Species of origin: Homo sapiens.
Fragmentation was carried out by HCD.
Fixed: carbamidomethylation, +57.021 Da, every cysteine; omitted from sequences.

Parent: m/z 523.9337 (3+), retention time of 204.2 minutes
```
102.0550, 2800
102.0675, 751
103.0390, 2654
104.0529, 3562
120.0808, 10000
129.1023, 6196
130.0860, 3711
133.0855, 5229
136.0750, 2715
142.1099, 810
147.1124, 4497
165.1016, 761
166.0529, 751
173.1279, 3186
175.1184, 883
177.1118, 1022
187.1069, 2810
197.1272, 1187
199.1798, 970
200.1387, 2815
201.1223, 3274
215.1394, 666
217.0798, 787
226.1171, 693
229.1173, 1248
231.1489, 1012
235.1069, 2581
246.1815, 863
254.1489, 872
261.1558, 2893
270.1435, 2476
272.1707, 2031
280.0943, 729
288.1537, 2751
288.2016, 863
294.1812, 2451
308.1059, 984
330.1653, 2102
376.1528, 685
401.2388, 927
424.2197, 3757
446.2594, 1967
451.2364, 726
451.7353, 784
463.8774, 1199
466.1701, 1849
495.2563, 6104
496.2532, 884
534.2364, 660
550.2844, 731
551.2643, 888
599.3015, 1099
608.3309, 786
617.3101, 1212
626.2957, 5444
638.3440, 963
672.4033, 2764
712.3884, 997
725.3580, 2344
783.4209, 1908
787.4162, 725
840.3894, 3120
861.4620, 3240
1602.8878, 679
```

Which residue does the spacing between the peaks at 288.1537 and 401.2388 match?
The observed gap, 113.0851, agrees with the residue mass of leucine or isoleucine (L/I), 113.0841.

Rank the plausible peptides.
SSILDTLDVMAYNK
Probability: 99%

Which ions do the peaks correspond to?
y1 (147.1124), y2 (261.1558), y3 (424.2197), y4 (495.2563), y5 (626.2957), y6 (725.3580), y7 (840.3894), b3 (288.1537), b4 (401.2388), b6 (617.3101), y1-H2O (129.1023), y1-NH3 (130.0860), b3-H2O (270.1435), b6-H2O (599.3015), b7-H2O (712.3884), int. LDT (330.1653), imm M (104.0529), imm Y (136.0750)